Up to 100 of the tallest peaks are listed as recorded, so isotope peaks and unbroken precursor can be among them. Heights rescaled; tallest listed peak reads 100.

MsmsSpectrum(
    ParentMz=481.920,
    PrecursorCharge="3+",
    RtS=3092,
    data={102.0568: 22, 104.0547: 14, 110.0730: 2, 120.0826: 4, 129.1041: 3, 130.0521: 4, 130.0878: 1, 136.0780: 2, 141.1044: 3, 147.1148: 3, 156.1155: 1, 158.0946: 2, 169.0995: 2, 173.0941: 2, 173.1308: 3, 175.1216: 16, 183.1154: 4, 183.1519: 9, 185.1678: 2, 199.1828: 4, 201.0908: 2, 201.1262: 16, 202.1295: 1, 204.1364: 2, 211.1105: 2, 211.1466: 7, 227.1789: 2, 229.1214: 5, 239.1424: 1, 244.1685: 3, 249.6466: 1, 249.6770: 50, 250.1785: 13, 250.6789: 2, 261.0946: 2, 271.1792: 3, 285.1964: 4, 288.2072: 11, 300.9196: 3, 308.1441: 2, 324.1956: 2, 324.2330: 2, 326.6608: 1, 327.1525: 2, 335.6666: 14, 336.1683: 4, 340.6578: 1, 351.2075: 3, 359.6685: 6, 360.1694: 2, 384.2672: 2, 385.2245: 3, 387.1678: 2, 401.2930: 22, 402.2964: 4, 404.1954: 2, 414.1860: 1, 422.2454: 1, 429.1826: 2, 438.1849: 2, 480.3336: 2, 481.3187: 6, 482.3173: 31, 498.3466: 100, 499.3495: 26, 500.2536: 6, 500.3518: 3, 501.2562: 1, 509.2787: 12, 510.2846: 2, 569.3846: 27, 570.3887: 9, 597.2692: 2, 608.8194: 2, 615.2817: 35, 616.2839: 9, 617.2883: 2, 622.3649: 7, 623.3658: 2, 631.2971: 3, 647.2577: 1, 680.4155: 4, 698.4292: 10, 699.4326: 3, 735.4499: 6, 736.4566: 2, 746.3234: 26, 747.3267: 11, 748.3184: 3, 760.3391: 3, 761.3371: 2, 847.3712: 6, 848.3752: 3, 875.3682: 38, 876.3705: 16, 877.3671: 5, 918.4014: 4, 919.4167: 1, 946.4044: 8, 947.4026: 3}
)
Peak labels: {"175.1216": "y1 +R", "288.2072": "y2 +L", "401.2930": "y3 +L", "498.3466": "y4 +P", "249.6770": "y4++", "569.3846": "y5 +A", "285.1964": "y5++", "698.4292": "y6 +E", "229.1214": "b2 +DL", "385.2245": "b3 +R", "500.2536": "b4 +D", "615.2817": "b5 +D", "308.1441": "b5++", "746.3234": "b6 +M", "875.3682": "b7 +E", "438.1849": "b7++", "946.4044": "b8 +A", "158.0946": "y1-NH3", "271.1792": "y2-NH3", "384.2672": "y3-NH3", "480.3336": "y4-H2O", "680.4155": "y6-H2O", "211.1105": "b2-H2O", "597.2692": "b5-H2O", "429.1826": "b7-H2O++", "201.1262": "a2", "847.3712": "a7", "141.1044": "int. AP-CO", "169.0995": "int. AP", "173.0941": "int. EA-CO", "183.1519": "int. PL-CO", "199.1828": "int. LL-CO", "201.0908": "int. EA", "211.1466": "int. PL", "227.1789": "int. LL", "261.0946": "int. ME", "324.2330": "int. PLL", "387.1678": "int. RDD", "102.0568": "immonium E", "104.0547": "immonium M", "202.1295": "a2 isotope", "250.1785": "y4++ isotope", "250.6789": "y4++ 2nd isotope", "402.2964": "y3 isotope", "499.3495": "y4 isotope", "500.3518": "y4 2nd isotope", "501.2562": "b4 isotope", "570.3887": "y5 isotope", "616.2839": "b5 isotope", "617.2883": "b5 2nd isotope", "699.4326": "y6 isotope", "747.3267": "b6 isotope", "848.3752": "a7 isotope", "876.3705": "b7 isotope", "877.3671": "b7 2nd isotope", "947.4026": "b8 isotope"}
Rank 1: DLRDDMEAPLLR
ID confidence: very strong
Lower-ranked matches: -
Formula: C60H102N18O21S
Calculated monoisotopic mass: 1442.7188 Da
Matched intensity: 78%
Bond coverage: 10 of 11
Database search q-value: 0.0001
Species: Brochothrix thermosphacta
Observed mass: 1442.738 Da
Stretches of unproven order: D1-L2

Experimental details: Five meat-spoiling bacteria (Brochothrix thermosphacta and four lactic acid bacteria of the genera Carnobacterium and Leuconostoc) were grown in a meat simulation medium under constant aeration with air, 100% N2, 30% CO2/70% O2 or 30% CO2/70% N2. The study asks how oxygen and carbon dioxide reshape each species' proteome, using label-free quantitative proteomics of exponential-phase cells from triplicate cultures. Experimental condition: material: bacterial cells; medium: meat simulation medium; time: exponential growth phase. Cleavage enzyme: trypsin. Peptides were fragmented with HCD and the spectra were recorded on Q Exactive HF-X.